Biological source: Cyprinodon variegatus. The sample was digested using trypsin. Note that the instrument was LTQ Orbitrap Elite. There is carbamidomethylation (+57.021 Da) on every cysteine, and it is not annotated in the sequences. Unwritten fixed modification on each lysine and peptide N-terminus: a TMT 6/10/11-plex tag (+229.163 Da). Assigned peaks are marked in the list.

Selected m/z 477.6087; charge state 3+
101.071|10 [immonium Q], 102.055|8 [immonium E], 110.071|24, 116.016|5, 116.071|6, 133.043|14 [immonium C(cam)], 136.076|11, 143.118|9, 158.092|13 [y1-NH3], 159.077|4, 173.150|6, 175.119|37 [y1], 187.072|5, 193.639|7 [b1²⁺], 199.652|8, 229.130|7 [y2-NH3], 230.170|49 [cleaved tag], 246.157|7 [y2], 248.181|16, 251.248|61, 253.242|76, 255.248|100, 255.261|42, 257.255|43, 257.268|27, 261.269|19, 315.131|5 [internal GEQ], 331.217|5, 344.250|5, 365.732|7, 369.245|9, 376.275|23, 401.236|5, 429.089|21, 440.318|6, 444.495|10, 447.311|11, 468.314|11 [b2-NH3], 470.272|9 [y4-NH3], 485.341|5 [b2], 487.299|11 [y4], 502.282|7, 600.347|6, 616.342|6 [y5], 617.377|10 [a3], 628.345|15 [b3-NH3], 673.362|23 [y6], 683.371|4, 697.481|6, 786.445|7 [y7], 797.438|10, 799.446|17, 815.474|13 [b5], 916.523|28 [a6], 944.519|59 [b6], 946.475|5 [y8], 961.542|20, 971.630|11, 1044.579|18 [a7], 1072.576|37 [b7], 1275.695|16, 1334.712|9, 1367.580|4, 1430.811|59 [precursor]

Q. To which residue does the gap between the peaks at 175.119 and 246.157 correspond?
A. Taking the difference yields 71.038, in agreement with alanine (A), residue mass 71.037.

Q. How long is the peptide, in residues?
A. Its length is 10 residues.

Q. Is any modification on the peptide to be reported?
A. Modifications to report: none.

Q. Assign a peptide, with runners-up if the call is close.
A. RVCLGEQLAR (prob. 99%)

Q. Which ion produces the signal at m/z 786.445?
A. That peak, m/z 786.445, is y7: the last 7 residues (LGEQLAR), charge 1+.

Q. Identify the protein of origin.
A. Cytochrome P450 2J2-like (A0A3Q2CA23), residues 443 to 452; it is shared, with other genes numbering 2.

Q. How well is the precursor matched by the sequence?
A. Theoretical m/z 477.6082; mass error +1.1 ppm.